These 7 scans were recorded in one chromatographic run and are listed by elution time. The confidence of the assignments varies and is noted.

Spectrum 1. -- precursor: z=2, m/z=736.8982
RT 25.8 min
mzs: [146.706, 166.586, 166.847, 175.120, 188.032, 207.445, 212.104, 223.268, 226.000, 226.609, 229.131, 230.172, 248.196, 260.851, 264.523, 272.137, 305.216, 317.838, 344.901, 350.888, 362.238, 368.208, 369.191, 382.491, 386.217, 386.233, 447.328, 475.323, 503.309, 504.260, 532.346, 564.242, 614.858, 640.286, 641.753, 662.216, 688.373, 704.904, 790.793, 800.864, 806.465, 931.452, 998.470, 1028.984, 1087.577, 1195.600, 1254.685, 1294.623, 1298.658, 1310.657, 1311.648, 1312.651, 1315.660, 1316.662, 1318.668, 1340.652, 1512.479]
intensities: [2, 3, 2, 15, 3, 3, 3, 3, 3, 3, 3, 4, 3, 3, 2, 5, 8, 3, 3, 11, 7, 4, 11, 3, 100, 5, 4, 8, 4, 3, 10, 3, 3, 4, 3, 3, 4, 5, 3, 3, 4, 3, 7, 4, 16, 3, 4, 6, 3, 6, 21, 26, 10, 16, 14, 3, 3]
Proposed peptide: [+304.2071]-GLGPSQQDPNR, probability 0.60
Peaks accounted for:
y1	175.120
internal-PN	212.104
y2-NH3	272.137
tag ion	305.216
b1	362.238
y3-H2O	368.208
y3-NH3	369.191
y3	386.217
a2	447.328
b2	475.323
b3	532.346
y9	998.470
b8	1087.577

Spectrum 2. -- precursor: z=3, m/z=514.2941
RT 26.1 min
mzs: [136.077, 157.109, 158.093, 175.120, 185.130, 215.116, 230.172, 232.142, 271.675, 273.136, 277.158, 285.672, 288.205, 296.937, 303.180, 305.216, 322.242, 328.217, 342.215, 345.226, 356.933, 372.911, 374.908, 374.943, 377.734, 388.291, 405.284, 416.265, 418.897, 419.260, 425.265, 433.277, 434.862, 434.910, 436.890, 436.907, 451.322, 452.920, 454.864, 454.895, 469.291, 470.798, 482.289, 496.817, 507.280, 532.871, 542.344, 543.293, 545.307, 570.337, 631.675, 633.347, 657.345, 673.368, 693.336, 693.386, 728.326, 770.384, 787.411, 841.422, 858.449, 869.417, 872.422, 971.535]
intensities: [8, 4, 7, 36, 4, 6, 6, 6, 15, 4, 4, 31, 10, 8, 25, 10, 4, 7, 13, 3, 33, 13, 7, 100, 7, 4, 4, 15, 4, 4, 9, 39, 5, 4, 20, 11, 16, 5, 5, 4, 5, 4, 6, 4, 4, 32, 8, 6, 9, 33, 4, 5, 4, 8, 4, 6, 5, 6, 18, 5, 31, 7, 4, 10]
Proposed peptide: [+304.2071]-QHLANQQALGR selected as M+1, probability 0.30
Peaks accounted for:
y1-H2O	157.109
y1-NH3	158.093
y1	175.120
y2-NH3	215.116
y2	232.142
b2-NH3²⁺	277.158
b2²⁺	285.672
tag ion	305.216
b3²⁺	342.215
y3	345.226
b4²⁺	377.734
a1	405.284
y4	416.265
b1	433.277
a2	542.344
b2	570.337

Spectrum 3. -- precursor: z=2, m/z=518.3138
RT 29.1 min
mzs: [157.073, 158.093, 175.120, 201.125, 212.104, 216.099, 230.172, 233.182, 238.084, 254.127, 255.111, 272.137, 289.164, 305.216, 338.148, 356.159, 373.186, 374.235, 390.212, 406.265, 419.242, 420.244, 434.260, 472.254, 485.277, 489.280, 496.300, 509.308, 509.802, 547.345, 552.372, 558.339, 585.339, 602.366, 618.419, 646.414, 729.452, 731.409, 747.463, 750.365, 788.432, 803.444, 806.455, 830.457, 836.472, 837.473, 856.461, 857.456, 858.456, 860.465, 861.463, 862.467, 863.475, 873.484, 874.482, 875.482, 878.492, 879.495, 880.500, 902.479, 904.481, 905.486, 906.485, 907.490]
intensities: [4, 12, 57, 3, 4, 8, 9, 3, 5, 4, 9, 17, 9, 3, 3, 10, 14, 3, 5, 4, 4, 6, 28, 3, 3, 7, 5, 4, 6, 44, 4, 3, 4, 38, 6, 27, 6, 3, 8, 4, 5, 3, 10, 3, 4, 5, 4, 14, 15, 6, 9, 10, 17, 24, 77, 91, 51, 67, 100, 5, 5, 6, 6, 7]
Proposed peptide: no confident match

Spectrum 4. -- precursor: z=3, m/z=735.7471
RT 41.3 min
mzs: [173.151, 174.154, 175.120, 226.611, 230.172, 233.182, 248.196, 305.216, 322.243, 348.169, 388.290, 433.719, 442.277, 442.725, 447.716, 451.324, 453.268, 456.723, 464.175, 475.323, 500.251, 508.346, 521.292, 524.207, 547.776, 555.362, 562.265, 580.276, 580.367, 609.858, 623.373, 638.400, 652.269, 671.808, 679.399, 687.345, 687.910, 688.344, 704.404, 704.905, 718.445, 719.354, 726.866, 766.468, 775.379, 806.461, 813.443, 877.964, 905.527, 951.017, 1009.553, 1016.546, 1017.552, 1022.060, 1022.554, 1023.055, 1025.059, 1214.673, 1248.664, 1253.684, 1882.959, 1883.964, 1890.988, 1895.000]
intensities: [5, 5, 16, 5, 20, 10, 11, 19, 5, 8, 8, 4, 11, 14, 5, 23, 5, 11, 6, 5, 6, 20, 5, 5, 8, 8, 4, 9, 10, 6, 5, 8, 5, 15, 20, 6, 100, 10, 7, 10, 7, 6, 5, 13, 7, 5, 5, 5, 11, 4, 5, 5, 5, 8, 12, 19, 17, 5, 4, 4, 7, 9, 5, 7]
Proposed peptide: [+304.2071]-SENK[+304.2071]ENESVEK[+304.2071], probability 0.60
Peaks accounted for:
tag ion	305.216
y1	451.324
b2	521.292
y2	580.367
y4	766.468
b9²⁺	813.443
b10²⁺	877.964
y6	1009.553

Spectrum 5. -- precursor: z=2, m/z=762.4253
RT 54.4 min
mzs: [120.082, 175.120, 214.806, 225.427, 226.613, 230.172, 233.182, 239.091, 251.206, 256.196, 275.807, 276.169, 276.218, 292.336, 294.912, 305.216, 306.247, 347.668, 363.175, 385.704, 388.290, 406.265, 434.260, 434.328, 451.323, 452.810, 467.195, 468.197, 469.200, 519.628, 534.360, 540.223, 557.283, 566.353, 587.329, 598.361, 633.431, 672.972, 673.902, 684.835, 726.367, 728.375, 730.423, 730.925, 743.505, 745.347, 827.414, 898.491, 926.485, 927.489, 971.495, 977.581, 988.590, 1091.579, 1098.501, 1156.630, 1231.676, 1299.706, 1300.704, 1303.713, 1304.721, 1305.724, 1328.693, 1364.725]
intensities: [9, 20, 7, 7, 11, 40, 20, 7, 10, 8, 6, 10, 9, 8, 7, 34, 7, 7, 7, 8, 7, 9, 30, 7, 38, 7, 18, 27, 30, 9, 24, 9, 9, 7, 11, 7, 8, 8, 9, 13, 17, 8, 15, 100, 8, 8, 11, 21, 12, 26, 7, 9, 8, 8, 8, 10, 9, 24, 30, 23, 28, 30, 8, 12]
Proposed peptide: [+304.2071]-EYETVM[+15.9949]K[+304.2071], probability 0.75
Peaks accounted for:
tag ion	305.216
a1	406.265
b1	434.260
y1	451.323
y2-CH4SO	534.360
y2	598.361
y3-CH4SO	633.431
b3	726.367
p-CH4SO²⁺	730.423
b4	827.414
a5	898.491
b5	926.485

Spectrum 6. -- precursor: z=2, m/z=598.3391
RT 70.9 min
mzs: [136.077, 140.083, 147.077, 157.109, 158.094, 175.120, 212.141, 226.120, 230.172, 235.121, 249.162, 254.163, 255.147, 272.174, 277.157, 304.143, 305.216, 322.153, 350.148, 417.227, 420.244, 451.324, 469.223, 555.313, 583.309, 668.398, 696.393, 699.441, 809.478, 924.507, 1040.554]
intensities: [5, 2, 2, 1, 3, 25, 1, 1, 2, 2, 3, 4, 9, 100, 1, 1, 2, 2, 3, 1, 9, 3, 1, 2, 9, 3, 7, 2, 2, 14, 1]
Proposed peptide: [+304.2071]-DYIIDPR, probability 0.90
PTMs: a TMTpro tag on the N-terminus
Calculated monoisotopic mass: 1194.6569 Da
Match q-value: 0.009
Order taken from the database: none
Peaks accounted for:
Y immonium	136.077
y1-H2O	157.109
y1-NH3	158.094
y1	175.120
internal-YI-CO	249.162
y2-H2O	254.163
y2-NH3	255.147
y2	272.174
internal-YI	277.157
tag ion	305.216
b1	420.244
a2	555.313
b2	583.309
a3	668.398
b3	696.393
b4	809.478
b5	924.507

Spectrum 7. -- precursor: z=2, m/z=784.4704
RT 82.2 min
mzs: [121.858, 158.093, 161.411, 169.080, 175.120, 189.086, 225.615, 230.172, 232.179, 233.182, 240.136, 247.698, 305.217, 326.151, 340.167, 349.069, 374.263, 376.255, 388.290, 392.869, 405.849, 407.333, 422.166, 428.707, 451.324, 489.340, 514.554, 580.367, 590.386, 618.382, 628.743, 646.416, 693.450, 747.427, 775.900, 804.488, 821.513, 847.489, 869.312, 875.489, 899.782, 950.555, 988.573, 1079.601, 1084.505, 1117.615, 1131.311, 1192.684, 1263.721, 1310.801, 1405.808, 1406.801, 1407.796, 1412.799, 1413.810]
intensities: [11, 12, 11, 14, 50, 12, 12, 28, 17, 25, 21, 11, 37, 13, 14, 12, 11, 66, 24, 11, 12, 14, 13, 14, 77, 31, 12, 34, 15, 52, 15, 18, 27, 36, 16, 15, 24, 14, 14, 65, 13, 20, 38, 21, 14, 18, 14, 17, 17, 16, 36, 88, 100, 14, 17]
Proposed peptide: [+304.2071]-LAEEQLEK[+304.2071], probability 0.45; or [+304.2071]-ALEELQEK[+304.2071], probability 0.15; or [+304.2071]-LAEELQEK[+304.2071], probability 0.10
The peaks leave doubt about the order of one residue pair.
Peaks accounted for, taking the likeliest candidate:
tag ion	305.217
y1	451.324
b2	489.340
y2	580.367
a3	590.386
b3	618.382
y3	693.450
b4	747.427
y4-NH3	804.488
y4	821.513
a5	847.489
b5	875.489
y5	950.555
b6	988.573
y6	1079.601
b7	1117.615

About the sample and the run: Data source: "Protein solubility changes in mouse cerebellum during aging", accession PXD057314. Sample: Mus musculus. The study examines how protein solubility in mouse cerebellum changes with age, profiling soluble and insoluble (insolubilome) tissue fractions. Samples were pooled in one 18-plex TMT set, and each run is one basic pH reverse phase fraction of that pooled mix. The sample: run type: fraction series; material: cerebellum; fraction: 54. The peptides result from digestion with trypsin. Fragmentation: HCD; instrument: Orbitrap Exploris 480.